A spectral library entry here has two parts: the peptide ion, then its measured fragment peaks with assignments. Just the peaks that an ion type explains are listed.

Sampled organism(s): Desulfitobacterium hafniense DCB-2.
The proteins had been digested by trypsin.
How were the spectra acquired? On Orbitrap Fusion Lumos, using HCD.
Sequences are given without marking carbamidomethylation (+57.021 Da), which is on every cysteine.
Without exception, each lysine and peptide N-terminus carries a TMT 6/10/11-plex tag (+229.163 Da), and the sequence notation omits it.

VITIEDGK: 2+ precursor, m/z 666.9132
102.055 7 immonium E
230.171 100 whole tag
301.245 27 a1
329.240 51 b1
376.277 27 y1
433.299 36 y2
442.325 11 b2
543.373 17 b3
548.326 14 y3
677.366 8 y4
790.452 8 y5
891.502 12 y6
900.527 14 b6
1004.585 12 y7
Assignment confidence: 99%